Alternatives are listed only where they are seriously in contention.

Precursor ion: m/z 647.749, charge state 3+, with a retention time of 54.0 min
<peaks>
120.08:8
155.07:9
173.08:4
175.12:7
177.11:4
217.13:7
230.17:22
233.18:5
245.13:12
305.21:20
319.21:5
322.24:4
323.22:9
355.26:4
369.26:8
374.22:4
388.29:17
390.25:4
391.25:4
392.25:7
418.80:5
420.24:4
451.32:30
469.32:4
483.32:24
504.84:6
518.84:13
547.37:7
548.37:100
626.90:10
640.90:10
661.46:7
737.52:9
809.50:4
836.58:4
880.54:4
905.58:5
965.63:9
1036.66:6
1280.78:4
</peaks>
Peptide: [+304.2071]-K[+304.2071]VEAPFIPK[+304.2071] - high, 99%
Modified residues: a TMTpro tag on the N-terminus, a TMTpro tag on K1 and a TMTpro tag on K9; Monoisotopic mass: 1940.2281 Da; Backbone bonds with an ion: 7 of 8; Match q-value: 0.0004; Measured neutral mass: 1940.225 Da; Order not fixed by the main ion series: P5-F6
What each peak is: 548.37 -> y2, 451.32 -> y1, 483.32 -> b3^2+, 305.21 -> intact tag, 518.84 -> b4^2+, 245.13 -> int(PF), 640.90 -> b6^2+, 737.52 -> b1, 965.63 -> b3, 369.26 -> b1^2+, 120.08 -> F immonium, 217.13 -> int(PF-CO), 661.46 -> y3, 1036.66 -> b4, 418.80 -> b2^2+, 905.58 -> y5, 836.58 -> b2, 1280.78 -> b6

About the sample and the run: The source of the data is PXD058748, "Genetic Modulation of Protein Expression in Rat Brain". The sample was obtained from Rattus norvegicus. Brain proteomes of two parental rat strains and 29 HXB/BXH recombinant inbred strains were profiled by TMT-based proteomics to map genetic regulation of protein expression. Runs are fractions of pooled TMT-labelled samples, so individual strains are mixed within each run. Sample conditions: material: whole brain. Digestion was done with trypsin. Instrument: Orbitrap Fusion; fragmentation: HCD.